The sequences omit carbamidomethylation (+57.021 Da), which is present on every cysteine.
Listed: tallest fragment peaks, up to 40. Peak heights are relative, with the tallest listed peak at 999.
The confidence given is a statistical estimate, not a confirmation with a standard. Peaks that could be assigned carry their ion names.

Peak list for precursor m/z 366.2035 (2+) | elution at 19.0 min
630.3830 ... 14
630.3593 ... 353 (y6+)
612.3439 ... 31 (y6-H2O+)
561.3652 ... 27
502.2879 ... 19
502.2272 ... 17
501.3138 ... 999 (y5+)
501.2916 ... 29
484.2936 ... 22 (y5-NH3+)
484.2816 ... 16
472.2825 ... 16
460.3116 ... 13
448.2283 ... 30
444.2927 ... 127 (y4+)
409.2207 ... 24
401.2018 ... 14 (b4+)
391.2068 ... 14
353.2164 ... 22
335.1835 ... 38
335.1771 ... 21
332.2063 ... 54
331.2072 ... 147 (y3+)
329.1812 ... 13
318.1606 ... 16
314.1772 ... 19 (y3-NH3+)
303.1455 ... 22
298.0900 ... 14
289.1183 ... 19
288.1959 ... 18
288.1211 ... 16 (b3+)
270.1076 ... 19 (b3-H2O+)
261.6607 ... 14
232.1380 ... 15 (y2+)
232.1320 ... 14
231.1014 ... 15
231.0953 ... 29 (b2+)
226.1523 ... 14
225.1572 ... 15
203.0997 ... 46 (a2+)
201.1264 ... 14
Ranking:
- TEGLVGR 99%
PTMs: none
Formula: C30H54N10O11
Calculated mass: 730.3974 Da
Precursor mass error: -6.7 ppm
Intensity explained: 77%
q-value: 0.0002
Source protein: Adenylate kinase (adk, A0ABY6HNS1)
Location: 189-195
Taxon: Candidatus Lokiarchaeum
Residues whose order the peaks leave open: G6-R7

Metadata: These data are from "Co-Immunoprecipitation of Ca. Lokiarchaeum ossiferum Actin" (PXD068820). The material is from Candidatus Lokiarchaeum ossiferum. Recorded for this sample: material: formaldehyde-crosslinked cell lysate; treatment: anti-Lokiactin antibody pull-down; extract: immunoprecipitation, on-bead digest. Protease used: trypsin. Mass spectrometer used: timsTOF HT.